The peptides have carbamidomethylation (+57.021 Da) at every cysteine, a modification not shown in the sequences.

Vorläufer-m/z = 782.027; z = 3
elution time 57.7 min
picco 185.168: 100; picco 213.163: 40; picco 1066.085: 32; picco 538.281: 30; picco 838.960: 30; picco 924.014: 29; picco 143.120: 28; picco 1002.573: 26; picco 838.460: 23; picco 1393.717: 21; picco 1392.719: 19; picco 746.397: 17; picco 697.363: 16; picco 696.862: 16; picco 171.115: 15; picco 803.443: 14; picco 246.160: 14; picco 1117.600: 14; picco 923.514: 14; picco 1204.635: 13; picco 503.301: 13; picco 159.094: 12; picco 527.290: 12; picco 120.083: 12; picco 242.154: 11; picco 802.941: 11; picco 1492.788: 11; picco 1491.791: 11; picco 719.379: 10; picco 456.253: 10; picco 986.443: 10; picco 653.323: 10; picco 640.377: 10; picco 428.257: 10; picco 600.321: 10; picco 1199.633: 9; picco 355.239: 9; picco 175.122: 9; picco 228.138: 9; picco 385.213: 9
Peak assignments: 175.122 (y1+ +R), 538.281 (y4+ +PEH), 986.443 (y8+), 171.115 (b2+ +GL), 228.138 (b3+ +G), 143.120 (a2+), 159.094 (imm W)
Interpretation: GLGEMNAEQLWETTMDPEHR
Confidence in the match: fairly high
Mods: none; Molecular formula: C98H150N28O35S2; Monoisotopic mass: 2343.0260 Da; Explained intensity: 16%; Bond coverage: 5 of 19; From protein: DNA gyrase subunit B (gyrB, A0A1D2L125); Precursor neutral mass: 2343.059 Da; Order not fixed by the main ion series: G1-L2, E4-E12, T13-D16, P17-H19
Likely interfering peptide: VLNGLGIAIVSTSEGVITDKEAR, charge 3, m/z 781.45; its peaks: 213.163 (b2+), 246.160 (y2+), 503.301 (y4+), 719.379 (y6+), 1117.600 (y10+), 1204.635 (y11+), 1392.719 (y13+), 1491.791 (y14+)

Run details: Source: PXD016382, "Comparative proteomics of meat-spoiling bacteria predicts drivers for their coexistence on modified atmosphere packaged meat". Conditions of this sample: material: bacterial cells; medium: meat simulation medium; time: exponential growth phase. The protease used was trypsin. Fragmentation: HCD; instrument: Q Exactive HF-X.